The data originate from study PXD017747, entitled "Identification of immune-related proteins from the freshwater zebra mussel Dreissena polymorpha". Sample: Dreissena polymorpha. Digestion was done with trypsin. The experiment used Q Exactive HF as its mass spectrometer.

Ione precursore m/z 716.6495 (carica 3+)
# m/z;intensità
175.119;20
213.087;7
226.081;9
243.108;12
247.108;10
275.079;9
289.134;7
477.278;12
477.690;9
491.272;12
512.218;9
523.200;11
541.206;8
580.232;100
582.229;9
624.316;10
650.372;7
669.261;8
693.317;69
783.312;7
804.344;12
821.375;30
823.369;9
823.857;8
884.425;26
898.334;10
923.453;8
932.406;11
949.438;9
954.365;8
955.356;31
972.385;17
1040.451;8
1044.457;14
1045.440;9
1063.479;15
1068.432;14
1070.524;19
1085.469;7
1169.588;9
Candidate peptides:
* QYEHQNDGINQQLGGC[Carbamidomethyl]MR [strong]
Formula: C86H134N30O31S2
Error: -0.3 ppm
Explained intensity: 67%
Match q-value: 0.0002
Species: Dreissena polymorpha
Observed mass: 2146.927 Da
Fragment ions: y1 at 175.12 | internal-QN at 243.11 | internal-GGC[Carbamidomethyl] at 275.08 | y2-NH3 at 289.13 | b8-H2O^2 at 477.69 | b4-NH3 at 541.21 | y5 at 580.23 | b5-NH3 at 669.26 | y6 at 693.32 | b6-NH3 at 783.31 | y7-NH3 at 804.34 | y7 at 821.38 | b7-NH3 at 898.33 | y8-NH3 at 932.41 | y8 at 949.44 | b8-H2O at 954.37 | b8-NH3 at 955.36 | b8 at 972.39 | y9 at 1063.48 | b9-NH3 at 1068.43 | b9 at 1085.47
Probably mixed in: KRHEVPPHVFAITDNAYR (3+, m/z 717.38): b5 at 650.37 | y8 at 923.45 | y9 at 1070.52 | y10 at 1169.59